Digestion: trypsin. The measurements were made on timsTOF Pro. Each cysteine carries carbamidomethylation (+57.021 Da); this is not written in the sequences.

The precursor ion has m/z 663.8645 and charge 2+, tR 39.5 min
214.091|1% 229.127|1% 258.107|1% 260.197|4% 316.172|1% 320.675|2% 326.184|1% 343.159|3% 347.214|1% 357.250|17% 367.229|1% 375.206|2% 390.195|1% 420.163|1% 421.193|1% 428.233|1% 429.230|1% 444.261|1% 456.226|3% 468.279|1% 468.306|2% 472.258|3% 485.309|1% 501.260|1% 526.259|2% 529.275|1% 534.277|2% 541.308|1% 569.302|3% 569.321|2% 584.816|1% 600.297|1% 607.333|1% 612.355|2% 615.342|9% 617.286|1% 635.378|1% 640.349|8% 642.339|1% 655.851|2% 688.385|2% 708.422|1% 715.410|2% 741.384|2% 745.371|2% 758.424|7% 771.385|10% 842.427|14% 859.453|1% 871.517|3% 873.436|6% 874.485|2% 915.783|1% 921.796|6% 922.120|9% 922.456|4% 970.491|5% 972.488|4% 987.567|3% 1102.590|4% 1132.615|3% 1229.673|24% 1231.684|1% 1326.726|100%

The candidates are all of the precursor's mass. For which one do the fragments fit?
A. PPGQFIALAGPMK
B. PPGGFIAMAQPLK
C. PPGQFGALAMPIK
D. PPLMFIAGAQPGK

Answer: B
b and y ions matched in the spectrum: 5 for A, 14 for B, 6 for C and 3 for D.

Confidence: very strong
Ions assigned: 260.197: y2 | 357.250: y3 | 485.309: y4 | 758.424: y7 | 871.517: y8 | 1132.615: y11 | 1229.673: y12 | 615.342: y12++ | 456.226: b5 | 569.302: b6 | 640.349: b7 | 771.385: b8 | 842.427: b9 | 970.491: b10 | 468.279: y4-NH3 | 741.384: y7-NH3 | 428.233: a5 | 612.355: a7 | 1326.726: p | 316.172: IAM internal | 375.206: GGFI internal | 472.258: PGGFI internal